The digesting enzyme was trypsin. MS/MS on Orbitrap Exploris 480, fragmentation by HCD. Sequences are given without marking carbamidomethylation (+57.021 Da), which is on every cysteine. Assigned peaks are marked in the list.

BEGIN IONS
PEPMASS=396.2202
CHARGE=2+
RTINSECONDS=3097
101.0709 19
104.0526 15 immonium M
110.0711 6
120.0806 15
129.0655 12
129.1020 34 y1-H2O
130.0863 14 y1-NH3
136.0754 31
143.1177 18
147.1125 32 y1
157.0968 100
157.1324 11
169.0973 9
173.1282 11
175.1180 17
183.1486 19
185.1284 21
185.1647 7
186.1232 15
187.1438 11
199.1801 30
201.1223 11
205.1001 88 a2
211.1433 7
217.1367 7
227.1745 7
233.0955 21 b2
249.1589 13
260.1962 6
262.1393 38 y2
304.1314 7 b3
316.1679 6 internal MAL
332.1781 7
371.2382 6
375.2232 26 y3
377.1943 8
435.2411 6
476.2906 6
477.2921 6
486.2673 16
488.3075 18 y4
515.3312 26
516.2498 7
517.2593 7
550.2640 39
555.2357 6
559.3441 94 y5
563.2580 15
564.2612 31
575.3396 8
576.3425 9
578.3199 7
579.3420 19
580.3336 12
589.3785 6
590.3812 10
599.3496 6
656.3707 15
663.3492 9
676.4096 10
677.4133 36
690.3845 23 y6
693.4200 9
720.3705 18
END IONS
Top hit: TMALLDK, probability 99%
Modified residues: none
Molecular formula: C34H62N8O11S
Monoisotopic mass: 790.4259 Da
Precursor mass error: -0.0 ppm
Explained intensity: 35%
Backbone bonds with an ion: 6 of 6
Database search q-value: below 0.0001
Taxon: Bacteroides intestinalis
Order not fixed by the main ion series: none